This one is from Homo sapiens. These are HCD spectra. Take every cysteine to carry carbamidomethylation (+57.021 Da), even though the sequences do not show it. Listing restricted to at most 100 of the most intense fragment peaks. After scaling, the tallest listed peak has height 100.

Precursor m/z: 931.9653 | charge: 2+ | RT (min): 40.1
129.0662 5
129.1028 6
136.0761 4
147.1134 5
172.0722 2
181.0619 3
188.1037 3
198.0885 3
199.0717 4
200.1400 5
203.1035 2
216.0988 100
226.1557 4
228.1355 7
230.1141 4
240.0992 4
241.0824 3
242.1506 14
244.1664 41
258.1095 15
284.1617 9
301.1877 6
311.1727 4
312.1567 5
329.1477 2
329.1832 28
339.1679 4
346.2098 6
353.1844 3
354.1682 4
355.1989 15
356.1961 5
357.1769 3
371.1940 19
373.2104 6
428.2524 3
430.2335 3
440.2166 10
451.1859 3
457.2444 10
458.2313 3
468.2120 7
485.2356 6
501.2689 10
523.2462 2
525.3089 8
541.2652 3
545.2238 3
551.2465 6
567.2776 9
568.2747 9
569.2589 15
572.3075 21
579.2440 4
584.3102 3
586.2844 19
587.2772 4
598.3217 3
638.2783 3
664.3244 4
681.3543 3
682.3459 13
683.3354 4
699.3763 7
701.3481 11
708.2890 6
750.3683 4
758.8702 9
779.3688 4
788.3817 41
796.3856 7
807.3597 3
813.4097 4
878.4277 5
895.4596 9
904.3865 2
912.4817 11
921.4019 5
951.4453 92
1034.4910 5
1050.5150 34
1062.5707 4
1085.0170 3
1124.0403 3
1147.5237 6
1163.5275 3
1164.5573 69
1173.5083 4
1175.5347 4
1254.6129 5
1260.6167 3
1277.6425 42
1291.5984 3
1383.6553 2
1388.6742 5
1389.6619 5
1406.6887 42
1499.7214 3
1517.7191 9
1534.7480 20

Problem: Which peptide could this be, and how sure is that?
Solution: TNIQELNVYSEAQEPK, probability 0.99

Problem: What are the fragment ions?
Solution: 129.1028 is y1-H2O; 136.0761 is imm. Y; 147.1134 is y1; 188.1037 is a2; 198.0885 is b2-H2O; 199.0717 is b2-NH3; 200.1400 is internal NI-CO; 216.0988 is b2; 226.1557 is y2-H2O; 228.1355 is internal NI; 230.1141 is internal QE-CO; 240.0992 is internal QE-H2O; 242.1506 is internal IQ; 244.1664 is y2; 258.1095 is internal QE; 301.1877 is a3; 311.1727 is b3-H2O; 312.1567 is b3-NH3; 329.1477 is internal EAQ; 329.1832 is b3; 339.1679 is internal ELN-H2O; 353.1844 is internal IQE-H2O; 355.1989 is y3-H2O; 356.1961 is internal NIQ; 357.1769 is internal ELN; 371.1940 is internal IQE; 373.2104 is y3; 440.2166 is b4-NH3; 451.1859 is internal YSEA; 457.2444 is b4; 485.2356 is internal NIQE; 501.2689 is y4; 568.2747 is b5-H2O; 569.2589 is b5-NH3; 572.3075 is y5; 586.2844 is b5; 681.3543 is b6-H2O; 682.3459 is b6-NH3; 683.3354 is y6-H2O; 699.3763 is b6; 701.3481 is y6; 758.8702 is y13-H2O++; 788.3817 is y7; 796.3856 is b7-NH3; 813.4097 is b7; 895.4596 is b8-NH3; 912.4817 is b8; 951.4453 is y8; 1050.5150 is y9; 1147.5237 is y10-NH3; 1164.5573 is y10; 1260.6167 is y11-NH3; 1277.6425 is y11; 1388.6742 is y12-H2O; 1389.6619 is y12-NH3; 1406.6887 is y12; 1517.7191 is y13-NH3; 1534.7480 is y13

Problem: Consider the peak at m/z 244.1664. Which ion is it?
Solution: At m/z 244.1664 the ion is y2, which denotes the last 2 residues (PK), charge 1+.